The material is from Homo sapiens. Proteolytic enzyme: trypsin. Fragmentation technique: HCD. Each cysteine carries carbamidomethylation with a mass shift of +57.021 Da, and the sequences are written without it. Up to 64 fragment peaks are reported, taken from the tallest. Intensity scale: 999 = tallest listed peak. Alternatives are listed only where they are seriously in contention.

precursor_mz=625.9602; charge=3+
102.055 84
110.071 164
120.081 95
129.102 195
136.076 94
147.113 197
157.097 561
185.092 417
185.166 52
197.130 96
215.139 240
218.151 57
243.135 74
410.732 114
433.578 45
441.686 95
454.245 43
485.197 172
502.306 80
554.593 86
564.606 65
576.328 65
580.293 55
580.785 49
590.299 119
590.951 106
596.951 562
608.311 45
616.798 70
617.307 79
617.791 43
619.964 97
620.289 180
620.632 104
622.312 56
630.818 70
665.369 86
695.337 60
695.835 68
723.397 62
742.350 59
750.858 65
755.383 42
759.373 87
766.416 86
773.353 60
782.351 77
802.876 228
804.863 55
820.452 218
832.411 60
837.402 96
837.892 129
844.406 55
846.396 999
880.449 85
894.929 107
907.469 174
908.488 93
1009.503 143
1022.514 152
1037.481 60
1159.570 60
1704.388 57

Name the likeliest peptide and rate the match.
SPSSQETHDSPFCLRK - high

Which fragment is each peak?
y(1) (147.113), y(4) (576.328), y(5) (723.397), y(6) (820.452), y(6)^2 (410.732), y(7) (907.469), y(7)^2 (454.245), y(8) (1022.514), y(9) (1159.570), y(9)^2 (580.293), y(10)^2 (630.818), y(11)^2 (695.337), y(12)^2 (759.373), y(13)^2 (802.876), y(14)^2 (846.396), y(15)^2 (894.929), y(15)^3 (596.951), b(2) (185.092), b(9)^2 (485.197), y(1)-H2O (129.102), y(12)-NH3^2 (750.858), y(14)-H2O^2 (837.402), y(14)-NH3^2 (837.892), a(2) (157.097), precursor-H2O^3 (619.964), precursor-NH3^3 (620.289), E immonium (102.055), H immonium (110.071), F immonium (120.081), y(11)^2 isotope (695.835)